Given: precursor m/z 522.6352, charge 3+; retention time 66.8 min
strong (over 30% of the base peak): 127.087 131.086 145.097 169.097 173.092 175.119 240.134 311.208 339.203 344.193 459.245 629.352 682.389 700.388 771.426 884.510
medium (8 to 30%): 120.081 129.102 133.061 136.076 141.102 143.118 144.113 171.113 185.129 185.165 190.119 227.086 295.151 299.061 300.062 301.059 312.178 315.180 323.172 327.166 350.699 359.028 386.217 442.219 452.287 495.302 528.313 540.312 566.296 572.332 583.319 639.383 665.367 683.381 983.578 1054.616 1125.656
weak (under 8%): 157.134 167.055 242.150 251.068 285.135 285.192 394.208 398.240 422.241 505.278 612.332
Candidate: TAK[+43.0058]PAAVLAAGIFHR
Est. probability: 70%
Not ruled out: [+43.0058]-TAKPAAVLAAGIFHR (15%)
These differ only in where the modification sits.
Species: Salpingoeca rosetta
Fragment ions for the leading candidate: y7 (771.426), y6 (700.388), y5 (629.352), int PAA (240.134), y8 (884.510), y1 (175.119), a2 (145.097), y3 (459.245), int PAAV (339.203), int PA (169.097), b2 (173.092), b7 (682.389), b3 (344.193), int PA-CO (141.102), imm. F (120.081), b6 (583.319), b7-NH3 (665.367), y2 (312.178), y6^2 (350.699), y9 (983.578), y10 (1054.616), int PAAVL (452.287), y2-NH3 (295.151), b6-NH3 (566.296), int AV-CO (143.118), int LA (185.129), y4 (572.332), b3-NH3 (327.166), int AV (171.113), y11 (1125.656), y5^2 (315.180), y3-NH3 (442.219), y7^2 (386.217), int LA-CO (157.134), int FH (285.135), b8^2 (398.240), int AAV (242.150)

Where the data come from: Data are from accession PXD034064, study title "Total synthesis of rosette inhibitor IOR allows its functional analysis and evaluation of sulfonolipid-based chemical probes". The study examines the function and protein binding partners of the bacterial sulfonolipid IOR-1A, an inhibitor of rosette formation in the choanoflagellate Salpingoeca rosetta. Synthetic photoaffinity IOR probes were applied to live cells or lysates of S. rosetta and of the bacteria Algoriphagus machipongonensis and Echinicola pacifica. After UV crosslinking, probe-bound proteins were enriched and identified by chemical proteomics. Proteolysis was carried out with trypsin.